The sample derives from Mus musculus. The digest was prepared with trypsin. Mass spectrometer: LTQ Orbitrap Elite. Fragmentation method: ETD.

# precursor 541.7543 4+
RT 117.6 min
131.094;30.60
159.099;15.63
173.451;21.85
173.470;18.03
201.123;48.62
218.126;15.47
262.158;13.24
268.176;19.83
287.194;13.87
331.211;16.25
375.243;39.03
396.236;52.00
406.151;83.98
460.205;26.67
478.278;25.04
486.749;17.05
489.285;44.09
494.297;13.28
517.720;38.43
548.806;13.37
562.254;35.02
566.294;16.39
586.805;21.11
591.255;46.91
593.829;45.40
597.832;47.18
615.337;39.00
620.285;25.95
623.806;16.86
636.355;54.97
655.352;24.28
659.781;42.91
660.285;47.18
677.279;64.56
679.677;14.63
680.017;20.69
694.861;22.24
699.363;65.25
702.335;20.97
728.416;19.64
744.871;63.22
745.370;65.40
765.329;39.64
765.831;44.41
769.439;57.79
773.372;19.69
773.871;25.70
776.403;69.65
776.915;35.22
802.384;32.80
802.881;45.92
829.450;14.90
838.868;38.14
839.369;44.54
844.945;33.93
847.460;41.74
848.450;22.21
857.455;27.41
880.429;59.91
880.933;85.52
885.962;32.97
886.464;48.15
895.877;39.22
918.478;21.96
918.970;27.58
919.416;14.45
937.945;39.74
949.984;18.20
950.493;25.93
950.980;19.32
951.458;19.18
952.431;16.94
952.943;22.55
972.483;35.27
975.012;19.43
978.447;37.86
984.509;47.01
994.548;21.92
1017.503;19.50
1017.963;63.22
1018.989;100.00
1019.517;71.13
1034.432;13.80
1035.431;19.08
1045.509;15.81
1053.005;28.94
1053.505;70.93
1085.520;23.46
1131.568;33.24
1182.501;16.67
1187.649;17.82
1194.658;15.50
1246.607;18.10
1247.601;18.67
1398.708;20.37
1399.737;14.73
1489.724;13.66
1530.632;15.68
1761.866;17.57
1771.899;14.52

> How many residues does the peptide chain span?
The peptide has 17 residues.

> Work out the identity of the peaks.
131.094 is z1, 406.151 is z3, 562.254 is z4, 677.279 is z5, 919.416 is z7, 460.205 is z7++, 1034.432 is z8, 517.720 is z8++, 591.255 is z9++, 659.781 is z10++, 765.329 is z12++, 838.868 is z13++, 895.877 is z14++, 952.431 is z15++, 262.158 is c2, 375.243 is c3, 489.285 is c4, 636.355 is c5, 847.460 is c7, 984.509 is c8, 1131.568 is c9, 566.294 is c9++, 1246.607 is c10, 623.806 is c10++, 744.871 is c12++, 802.384 is c13++, 880.429 is c14++, 937.945 is c15++, 1017.963 is c16++, 660.285 is z10++ 13C, 745.370 is c12++ 13C, 765.831 is z12++ 13C, 802.881 is c13++ 13C, 839.369 is z13++ 13C, 880.933 is c14++ 13C, 1247.601 is c10 13C

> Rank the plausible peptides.
#1 IMINFNPHFDLEDRDC(+57.02)K, probability 0.99

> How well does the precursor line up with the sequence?
Error +0.2 ppm vs. calculated m/z 541.7542.

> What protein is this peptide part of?
Neuropilin-1 (Nrp1, P97333), residues 67 to 83.

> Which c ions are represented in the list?
c2, c3, c4, c5, c7, c8, c9, c10, c12, c13, c14, c15 and c16.

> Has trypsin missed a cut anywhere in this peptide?
The sequence shows 1: after R14.